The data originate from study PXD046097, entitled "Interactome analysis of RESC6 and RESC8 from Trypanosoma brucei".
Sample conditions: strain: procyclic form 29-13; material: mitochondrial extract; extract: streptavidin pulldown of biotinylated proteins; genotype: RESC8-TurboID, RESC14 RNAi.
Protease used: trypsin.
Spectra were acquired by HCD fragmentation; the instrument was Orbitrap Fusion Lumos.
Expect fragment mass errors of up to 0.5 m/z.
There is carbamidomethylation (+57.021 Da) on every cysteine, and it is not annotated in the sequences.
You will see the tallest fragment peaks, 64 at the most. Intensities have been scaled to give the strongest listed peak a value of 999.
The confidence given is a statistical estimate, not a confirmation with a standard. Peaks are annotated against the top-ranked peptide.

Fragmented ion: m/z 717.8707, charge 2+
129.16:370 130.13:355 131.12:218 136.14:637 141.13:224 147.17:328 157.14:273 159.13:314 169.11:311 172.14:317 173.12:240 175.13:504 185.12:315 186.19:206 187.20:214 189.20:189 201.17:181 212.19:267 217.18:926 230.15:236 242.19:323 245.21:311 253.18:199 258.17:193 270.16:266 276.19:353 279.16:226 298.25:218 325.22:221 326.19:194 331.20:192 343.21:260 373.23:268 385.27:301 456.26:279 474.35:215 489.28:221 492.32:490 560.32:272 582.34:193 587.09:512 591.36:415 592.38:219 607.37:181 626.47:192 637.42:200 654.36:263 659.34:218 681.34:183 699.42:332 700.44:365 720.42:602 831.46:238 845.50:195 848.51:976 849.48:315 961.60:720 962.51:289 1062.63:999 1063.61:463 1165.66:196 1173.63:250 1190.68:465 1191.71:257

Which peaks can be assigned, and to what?
y1+ +R at 175.13, y2+ +T at 276.19, y4+ +SE at 492.32, y5+ +V at 591.36, y6+ +E at 720.42, y7+ +Q at 848.51, y8+ +L at 961.60, y9+ +T at 1062.63, y10+ +Q at 1190.68, b2+ +ML at 245.21, b3+ +Q at 373.23, b4+ +T at 474.35, y1-H2O+ at 157.14, y2-H2O+ at 258.17, y7-NH3+ at 831.46, y10-NH3+ at 1173.63, b4-H2O+ at 456.26, a2+ at 217.18, y7+ isotope at 849.48, y8+ isotope at 962.51, y9+ isotope at 1063.61, y10+ isotope at 1191.71

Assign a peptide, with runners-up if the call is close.
MLQTLQEVSETR
Estimated confidence: 0.99

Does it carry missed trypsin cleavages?
Missed cleavages: none.

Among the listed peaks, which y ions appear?
y1, y2, y4, y5, y6, y7, y8, y9 and y10.

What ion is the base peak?
m/z 1062.63 corresponds to y9+, i.e. the last 9 residues (TLQEVSETR), charge 1+.

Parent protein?
Dihydrolipoamide dehydrogenase, point mutation (Tb08.10K10.200, Q57YU0), residues 109 to 120.